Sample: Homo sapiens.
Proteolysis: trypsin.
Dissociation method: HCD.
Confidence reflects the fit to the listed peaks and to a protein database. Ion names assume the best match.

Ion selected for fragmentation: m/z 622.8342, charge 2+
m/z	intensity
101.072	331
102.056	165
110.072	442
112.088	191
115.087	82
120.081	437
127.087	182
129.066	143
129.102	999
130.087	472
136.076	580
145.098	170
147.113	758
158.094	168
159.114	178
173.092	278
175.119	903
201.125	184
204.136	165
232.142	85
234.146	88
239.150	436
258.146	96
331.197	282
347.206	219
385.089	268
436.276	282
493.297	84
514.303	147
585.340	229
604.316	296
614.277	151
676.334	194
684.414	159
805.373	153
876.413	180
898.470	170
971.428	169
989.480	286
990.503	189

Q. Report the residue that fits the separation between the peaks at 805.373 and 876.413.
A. Spacing 71.040 -> alanine (A), residue mass 71.037.

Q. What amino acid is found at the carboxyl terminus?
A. R (arginine).

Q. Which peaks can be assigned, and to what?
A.
y1 +R: 175.119
y3 +TA: 347.206
y6 +AEE: 676.334
y7 +E: 805.373
y8 +A: 876.413
b8: 898.470
y1-NH3: 158.094
b2-NH3: 239.150
imm E: 102.056
imm R-NH3: 112.088

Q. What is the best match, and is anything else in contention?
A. VRLAEAEETAR, probability 0.99

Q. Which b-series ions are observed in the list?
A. b8.

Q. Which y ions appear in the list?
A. y1, y3, y6, y7 and y8.